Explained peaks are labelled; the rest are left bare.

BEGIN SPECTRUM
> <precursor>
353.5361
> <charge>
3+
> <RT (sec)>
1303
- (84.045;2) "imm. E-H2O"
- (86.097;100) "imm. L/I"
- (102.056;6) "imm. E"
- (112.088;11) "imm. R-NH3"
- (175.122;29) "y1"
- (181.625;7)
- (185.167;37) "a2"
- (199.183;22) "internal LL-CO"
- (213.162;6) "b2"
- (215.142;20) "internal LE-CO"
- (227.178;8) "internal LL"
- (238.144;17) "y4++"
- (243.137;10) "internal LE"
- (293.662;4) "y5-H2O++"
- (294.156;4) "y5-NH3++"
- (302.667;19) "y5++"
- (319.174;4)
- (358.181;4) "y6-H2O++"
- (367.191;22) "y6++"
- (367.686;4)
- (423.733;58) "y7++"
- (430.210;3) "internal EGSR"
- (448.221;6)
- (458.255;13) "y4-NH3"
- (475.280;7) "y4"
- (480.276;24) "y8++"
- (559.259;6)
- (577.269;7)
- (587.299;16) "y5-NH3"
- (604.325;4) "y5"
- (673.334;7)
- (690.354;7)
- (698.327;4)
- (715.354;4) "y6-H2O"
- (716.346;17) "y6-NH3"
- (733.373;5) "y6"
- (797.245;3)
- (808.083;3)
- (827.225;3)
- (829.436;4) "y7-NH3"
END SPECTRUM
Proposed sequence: VLLEEGSRR (near certain)
Calculated mass: 1057.5880 Da
Precursor mass error: -1.4 ppm
Explained intensity: 89%
Bond coverage: 6 of 8
Order taken from the database: G6-R8

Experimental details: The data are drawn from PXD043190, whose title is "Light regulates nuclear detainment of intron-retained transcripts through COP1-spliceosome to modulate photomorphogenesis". Material from Arabidopsis thaliana was analysed. The sample: genotype: DCS3 overexpression (HA tag); treatment: immunoprecipitation bait DCS3 (HA tag). Peptides were produced with trypsin as the protease. The fragmentation method was HCD, and the measurements were made on Orbitrap Fusion.